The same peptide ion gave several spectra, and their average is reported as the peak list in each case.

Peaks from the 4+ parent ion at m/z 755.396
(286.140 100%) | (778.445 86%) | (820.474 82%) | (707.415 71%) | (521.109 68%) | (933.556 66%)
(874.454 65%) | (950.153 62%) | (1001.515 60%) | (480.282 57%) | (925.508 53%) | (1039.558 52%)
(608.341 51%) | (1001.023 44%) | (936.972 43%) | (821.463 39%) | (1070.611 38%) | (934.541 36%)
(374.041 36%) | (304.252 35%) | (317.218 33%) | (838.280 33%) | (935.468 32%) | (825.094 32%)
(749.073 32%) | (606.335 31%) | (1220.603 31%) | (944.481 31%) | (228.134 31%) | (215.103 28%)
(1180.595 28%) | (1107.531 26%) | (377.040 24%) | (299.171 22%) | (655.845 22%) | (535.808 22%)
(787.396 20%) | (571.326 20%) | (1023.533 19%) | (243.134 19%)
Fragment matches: [(606.34, "y5"), (820.47, "y7"), (933.56, "y8"), (1070.61, "y9"), (535.81, "y9^2+"), (571.33, "y10^2+"), (936.97, "y17^2+"), (1001.02, "y18^2+"), (1180.60, "y21^2+"), (787.40, "y21^3+"), (825.09, "y22^3+"), (950.15, "y25^3+"), (286.14, "b3"), (1001.52, "y18^2+ M+1")]
Best hit: AVDLFLDMLKEDTGTVEAHLTLGNLFR
Confidence: 90%
Molecular formula: C135H216N34O42S
Theoretical neutral mass: 3017.5532 Da
Explained intensity: 39%
Backbone bonds with an ion: 11 of 26
Species: Escherichia coli

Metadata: Organism: Escherichia coli. Frag. method: HCD.